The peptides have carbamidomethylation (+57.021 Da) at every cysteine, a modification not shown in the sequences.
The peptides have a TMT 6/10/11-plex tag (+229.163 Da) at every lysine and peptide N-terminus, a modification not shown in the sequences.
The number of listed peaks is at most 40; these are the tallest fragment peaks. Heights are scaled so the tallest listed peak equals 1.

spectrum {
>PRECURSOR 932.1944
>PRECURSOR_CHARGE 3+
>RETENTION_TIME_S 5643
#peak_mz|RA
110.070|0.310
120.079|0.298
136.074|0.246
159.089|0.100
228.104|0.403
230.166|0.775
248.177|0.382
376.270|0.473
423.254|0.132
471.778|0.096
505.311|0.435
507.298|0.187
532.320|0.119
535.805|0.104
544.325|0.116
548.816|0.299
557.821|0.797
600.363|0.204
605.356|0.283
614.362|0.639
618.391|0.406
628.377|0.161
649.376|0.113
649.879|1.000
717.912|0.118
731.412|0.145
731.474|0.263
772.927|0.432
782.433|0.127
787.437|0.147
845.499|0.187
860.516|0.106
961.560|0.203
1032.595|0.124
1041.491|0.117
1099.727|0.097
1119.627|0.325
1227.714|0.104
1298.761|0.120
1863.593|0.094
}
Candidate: KEEPATLAYTISATELLEK - high
Formula: C118[13C]12H215N24[15N]3O39; Monoisotopic mass: 2793.5984 Da; Precursor error: -13.2 ppm; Intensity explained: 72%; Backbone bonds with an ion: 15 of 18; Protein: SLIT and NTRK-like protein 2 (Slitrk2, Q810C0); Residues: 728-746; Species: Mus musculus; Residues the ladder does not order: K1-E3, T10-I11
Fragment ions: b8++ (649.879); b6++ (557.821); tag ion (230.166); b7++ (614.362); y1 (376.270); y2 (505.311); b10-H2O++ (772.927); y3 (618.391); y8 (1119.627); b6-H2O++ (548.816); b7-H2O++ (605.356); y4 (731.474); immonium Y (136.074); y6 (961.560); b3 (845.499); b5++ (507.298); b9++ (731.412); b3++ (423.254); y7 (1032.595); b8 (1298.761); y5 (860.516); b7 (1227.714); b4++ (471.778)

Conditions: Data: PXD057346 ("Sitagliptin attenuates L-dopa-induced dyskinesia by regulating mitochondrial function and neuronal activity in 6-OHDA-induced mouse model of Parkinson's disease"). Sample origin: Mus musculus. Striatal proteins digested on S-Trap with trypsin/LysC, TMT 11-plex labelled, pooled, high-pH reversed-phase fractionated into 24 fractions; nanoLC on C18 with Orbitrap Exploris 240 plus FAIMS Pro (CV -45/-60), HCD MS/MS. Sample details: run type: fraction series; material: striatum; mixed conditions: vehicle + L-dopa and sitagliptin + L-dopa; fraction: fraction 05. Proteins were cut into peptides with trypsin. Setup: Orbitrap Exploris 240, HCD.